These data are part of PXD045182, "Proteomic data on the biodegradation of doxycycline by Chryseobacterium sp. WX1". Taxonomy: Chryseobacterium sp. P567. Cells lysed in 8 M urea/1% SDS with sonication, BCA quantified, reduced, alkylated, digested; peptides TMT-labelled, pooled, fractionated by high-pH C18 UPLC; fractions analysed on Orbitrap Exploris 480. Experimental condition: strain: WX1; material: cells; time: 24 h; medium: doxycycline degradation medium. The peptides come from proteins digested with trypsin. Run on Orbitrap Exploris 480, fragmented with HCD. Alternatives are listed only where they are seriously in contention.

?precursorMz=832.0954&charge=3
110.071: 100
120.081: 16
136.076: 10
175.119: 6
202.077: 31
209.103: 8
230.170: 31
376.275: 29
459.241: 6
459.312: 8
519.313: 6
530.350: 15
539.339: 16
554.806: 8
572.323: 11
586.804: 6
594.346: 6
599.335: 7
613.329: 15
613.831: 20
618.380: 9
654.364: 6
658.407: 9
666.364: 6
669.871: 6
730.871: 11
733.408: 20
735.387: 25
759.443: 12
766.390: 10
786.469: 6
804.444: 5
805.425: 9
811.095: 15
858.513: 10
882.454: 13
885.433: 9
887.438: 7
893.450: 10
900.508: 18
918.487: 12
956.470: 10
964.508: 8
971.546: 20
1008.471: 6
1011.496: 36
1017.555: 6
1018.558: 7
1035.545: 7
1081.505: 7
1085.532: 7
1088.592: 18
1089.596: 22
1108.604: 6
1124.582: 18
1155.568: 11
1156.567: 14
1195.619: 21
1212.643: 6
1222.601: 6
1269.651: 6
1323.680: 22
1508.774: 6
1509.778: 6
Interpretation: [+229.1629]-AFAVN[+0.9840]AGGVAHLAQ[+0.9840]AC[+57.0215]ADYK[+229.1629] [confident]
Modified residues: a TMT 6/10/11-plex tag on the N-terminus, deamidation on N5, deamidation on Q14, carbamidomethylation on C16 and a TMT 6/10/11-plex tag on K20
Formula: C105[13C]8H174N26[15N]2O33S
Calculated mass: 2493.2728 Da
Error: -3.4 ppm
Matched intensity: 44%
Source protein: dTDP-4-dehydrorhamnose reductase (rfbD, A0A411DNR5)
Position in protein: 77-96
Observed mass: 2493.264 Da
Residues the ladder does not order: A1-A3, A13-Q14, C16-A17
Marked peaks: 376.28 = y1 +K[+229.1629]; 539.34 = y2 +Y; 654.36 = y3 +D; 885.43 = y5 +C[+57.0215]A; 956.47 = y6 +A; 519.31 = b3 +[+229.1629]-AFA; 618.38 = b4 +V; 733.41 = b5 +N[+0.9840]; 804.44 = b6 +A; 918.49 = b8 +GG; 1017.56 = b9 +V; 1088.59 = b10 +A; 613.33 = b11^2 +H; 669.87 = b12^2 +L; 805.43 = b15^2 +AQ[+0.9840]A; 110.07 = immonium H; 120.08 = immonium F; 136.08 = immonium Y; 230.17 = cleaved tag; 613.83 = b11^2+i; 1018.56 = b9+i; 1089.60 = b10+i